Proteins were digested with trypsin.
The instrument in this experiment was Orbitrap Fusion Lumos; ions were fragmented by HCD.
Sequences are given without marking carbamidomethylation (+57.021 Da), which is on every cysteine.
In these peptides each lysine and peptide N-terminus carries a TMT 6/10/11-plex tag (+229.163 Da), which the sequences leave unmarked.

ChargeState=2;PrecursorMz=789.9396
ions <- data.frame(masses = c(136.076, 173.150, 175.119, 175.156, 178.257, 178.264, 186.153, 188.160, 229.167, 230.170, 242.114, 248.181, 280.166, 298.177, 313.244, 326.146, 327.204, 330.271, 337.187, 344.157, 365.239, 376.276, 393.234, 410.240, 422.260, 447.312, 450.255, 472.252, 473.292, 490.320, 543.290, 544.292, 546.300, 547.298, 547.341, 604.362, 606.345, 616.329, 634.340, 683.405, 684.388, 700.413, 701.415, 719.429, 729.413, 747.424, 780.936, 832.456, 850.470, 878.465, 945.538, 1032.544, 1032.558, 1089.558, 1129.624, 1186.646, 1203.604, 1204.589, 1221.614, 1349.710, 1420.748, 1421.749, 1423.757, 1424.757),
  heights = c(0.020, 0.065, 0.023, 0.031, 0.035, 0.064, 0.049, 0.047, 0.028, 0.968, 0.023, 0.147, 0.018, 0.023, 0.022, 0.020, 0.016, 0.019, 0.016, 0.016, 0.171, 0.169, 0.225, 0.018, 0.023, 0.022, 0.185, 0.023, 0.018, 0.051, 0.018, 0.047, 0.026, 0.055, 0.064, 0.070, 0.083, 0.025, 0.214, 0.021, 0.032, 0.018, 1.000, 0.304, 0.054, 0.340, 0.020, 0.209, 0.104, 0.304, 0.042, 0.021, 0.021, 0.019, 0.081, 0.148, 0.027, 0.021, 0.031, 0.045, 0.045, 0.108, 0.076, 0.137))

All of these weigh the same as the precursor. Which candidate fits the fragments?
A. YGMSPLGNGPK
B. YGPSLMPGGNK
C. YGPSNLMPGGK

YGPSLMPGGNK, candidate B. Tally of matched b and y ions: 8 for A, 17 for B and 12 for C.

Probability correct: 0.99
Assignments: [(136.08, "imm(Y)"), (230.17, "cleaved tag"), (242.11, "int GPS"), (280.17, "int PSL-H2O"), (298.18, "int PSL"), (326.15, "int PGGN"), (365.24, "a1"), (376.28, "y1"), (393.23, "b1"), (422.26, "a2"), (450.26, "b2"), (473.29, "y2-NH3"), (490.32, "y2"), (547.34, "y3"), (604.36, "y4"), (606.35, "a4"), (616.33, "b4-H2O"), (634.34, "b4"), (684.39, "y5-NH3"), (701.42, "y5"), (719.43, "a5"), (729.41, "b5-H2O"), (747.42, "b5"), (780.94, "parent-H2O^2"), (832.46, "y6"), (850.47, "a6"), (878.47, "b6"), (945.54, "y7"), (1032.54, "b8"), (1089.56, "b9"), (1129.62, "y9"), (1186.65, "y10"), (1203.60, "b10")]